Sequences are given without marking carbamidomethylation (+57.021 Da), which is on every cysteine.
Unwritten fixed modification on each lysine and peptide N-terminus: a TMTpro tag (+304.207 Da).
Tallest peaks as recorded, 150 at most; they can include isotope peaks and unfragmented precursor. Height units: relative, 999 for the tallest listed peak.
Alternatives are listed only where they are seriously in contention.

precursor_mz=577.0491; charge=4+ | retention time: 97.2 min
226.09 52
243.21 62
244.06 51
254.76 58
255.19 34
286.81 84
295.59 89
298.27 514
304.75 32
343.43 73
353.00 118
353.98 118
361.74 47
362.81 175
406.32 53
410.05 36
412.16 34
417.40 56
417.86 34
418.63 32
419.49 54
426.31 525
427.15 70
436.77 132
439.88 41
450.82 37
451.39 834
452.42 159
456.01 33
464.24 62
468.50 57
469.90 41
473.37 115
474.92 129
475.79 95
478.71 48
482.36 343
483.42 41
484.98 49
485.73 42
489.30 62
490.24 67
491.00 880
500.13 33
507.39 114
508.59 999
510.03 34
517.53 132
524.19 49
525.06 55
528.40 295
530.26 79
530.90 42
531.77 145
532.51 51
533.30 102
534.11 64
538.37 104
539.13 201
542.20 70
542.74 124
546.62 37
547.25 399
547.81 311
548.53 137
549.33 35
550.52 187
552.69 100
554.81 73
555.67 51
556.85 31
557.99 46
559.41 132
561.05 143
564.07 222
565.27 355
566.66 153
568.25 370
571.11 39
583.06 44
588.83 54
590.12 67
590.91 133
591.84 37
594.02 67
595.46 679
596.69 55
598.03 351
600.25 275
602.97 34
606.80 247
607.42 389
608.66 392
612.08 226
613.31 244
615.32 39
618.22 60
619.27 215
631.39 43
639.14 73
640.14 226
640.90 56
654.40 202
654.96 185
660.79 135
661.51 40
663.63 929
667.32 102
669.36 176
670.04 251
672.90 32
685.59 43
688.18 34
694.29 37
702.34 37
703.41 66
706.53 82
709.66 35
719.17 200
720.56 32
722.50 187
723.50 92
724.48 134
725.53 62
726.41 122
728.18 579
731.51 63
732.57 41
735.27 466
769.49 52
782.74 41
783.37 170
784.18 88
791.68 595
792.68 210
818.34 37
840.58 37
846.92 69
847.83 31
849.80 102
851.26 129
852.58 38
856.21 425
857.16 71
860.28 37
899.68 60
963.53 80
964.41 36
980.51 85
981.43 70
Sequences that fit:
1) TTTNEELEDMLESGK | 0.99
Elemental formula: C84[13C]14H163N19[15N]4O37S
Monoisotopic mass: 2304.1652 Da
Explained intensity: 36%
Cleavages seen: 14 of 14
From protein: Syntaxin-1B (Stx1b, P61264)
Protein positions: 158-172
Organism: Mus musculus
Neutral mass: 2304.167 Da
Residues the ladder does not order: none
What each peak is: 451.39 = y_1 +K, 508.59 = y_2 +G, 595.46 = y_3 +S, 724.48 = y_4 +E, 542.74 = y_7^2+ +DML, 663.63 = y_9^2+ +LE, 728.18 = y_10^2+ +E, 849.80 = y_12^2+ +NE, 406.32 = b_1 +T, 507.39 = b_2 +T, 608.66 = b_3 +T, 722.50 = b_4 +N, 980.51 = b_6 +EE, 547.25 = b_7^2+ +L, 612.08 = b_8^2+ +E, 669.36 = b_9^2+ +D, 735.27 = b_10^2+ +M, 791.68 = b_11^2+ +L, 856.21 = b_12^2+ +E, 706.53 = y_4-H2O, 452.42 = y_1 iso1, 723.50 = b_4 iso1, 725.53 = y_4 iso1

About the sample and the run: Sample species: Mus musculus. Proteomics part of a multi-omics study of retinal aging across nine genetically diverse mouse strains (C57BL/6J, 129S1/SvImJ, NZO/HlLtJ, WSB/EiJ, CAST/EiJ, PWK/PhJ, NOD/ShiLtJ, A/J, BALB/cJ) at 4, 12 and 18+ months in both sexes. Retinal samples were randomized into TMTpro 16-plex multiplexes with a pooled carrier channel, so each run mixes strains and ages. The peptides result from digestion with trypsin. Instrument: Orbitrap Eclipse; fragmentation: CID. Expect fragment mass errors of up to 0.5 m/z.